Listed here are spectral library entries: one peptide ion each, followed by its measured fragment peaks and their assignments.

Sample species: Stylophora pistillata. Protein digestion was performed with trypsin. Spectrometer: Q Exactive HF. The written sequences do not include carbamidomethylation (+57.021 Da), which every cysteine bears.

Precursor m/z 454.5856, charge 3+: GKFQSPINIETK
(120.081;84) "imm(F)"
(129.102;42) "y1-18"
(136.076;11)
(147.113;17) "y1"
(171.113;14)
(175.119;21)
(177.102;13)
(183.149;22)
(186.124;12) "b2"
(200.139;18) "int(IN-28)"
(214.210;31)
(228.134;20) "int(IN)"
(248.160;49) "y2"
(262.118;14)
(276.134;15) "int(FQ)"
(291.655;16)
(305.653;26)
(314.658;15) "b6-17^2"
(323.171;15) "b6^2"
(352.689;19)
(357.177;11) "int(NIE)"
(357.202;13)
(359.191;34) "y3-18"
(377.203;30) "y3"
(407.736;16) "y7^2"
(490.289;25) "y4"
(530.272;20) "b5-18"
(531.255;17) "b5-17"
(546.341;12)
(548.283;36) "b5"
(587.304;16) "y5-17"
(604.329;100) "y5"
(608.359;14)
(645.335;12) "b6"
(645.411;11)
(646.414;13)
(704.371;17)
(717.409;27) "y6"
(794.422;45)
(814.468;13) "y7"
Confidence: confident, 99%

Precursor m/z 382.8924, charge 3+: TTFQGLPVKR
(103.339;16)
(112.076;13)
(116.660;15)
(120.081;100) "imm(F)"
(129.102;23)
(130.086;50)
(132.734;13)
(136.075;26)
(147.112;9)
(152.374;14)
(157.097;18)
(165.102;20)
(175.108;30) "a2"
(175.119;47) "y1"
(176.719;13)
(191.118;10)
(197.128;17) "int(PV)"
(203.102;15) "b2"
(207.400;9)
(213.105;48)
(213.118;23)
(221.128;20)
(250.172;49) "y4^2"
(276.134;17) "int(FQ)"
(333.155;18) "int(FQG)"
(390.247;23)
(390.739;28) "y7-17^2"
(399.252;10) "y7^2"
(402.279;12) "y3"
(418.244;11)
(472.786;18) "y8^2"
(486.300;10)
(488.307;20)
(499.334;100) "y4"
(525.291;11)
(562.300;10)
(651.370;10)
(669.439;75) "y6"
(780.472;13) "y7-17"
(797.494;14) "y7"
Confidence: confident, 99%

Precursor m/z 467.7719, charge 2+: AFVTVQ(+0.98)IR
(103.354;8)
(112.076;6)
(113.056;4)
(116.675;4)
(120.077;6)
(120.081;79) "imm(F)"
(129.102;13)
(132.752;8)
(136.076;13)
(140.241;4)
(152.397;4)
(173.129;7) "int(VT-28)"
(175.119;21) "y1"
(176.741;7)
(191.118;93) "a2"
(199.741;4)
(201.123;13) "int(VT)"
(203.065;4)
(207.429;5)
(218.471;4)
(219.113;55) "b2"
(219.149;6)
(271.177;6) "y2-17"
(279.003;5)
(288.203;33) "y2"
(298.698;5)
(301.863;9)
(318.182;5) "b3"
(401.215;5) "b4-18"
(411.798;4)
(417.245;14) "y3"
(491.281;9)
(516.315;29) "y4"
(549.817;8)
(617.362;100) "y5"
(698.417;9) "y6-18"
(716.430;99) "y6"
(817.762;4)
(829.715;6)
(863.499;5) "y7"
Confidence: confident, 99%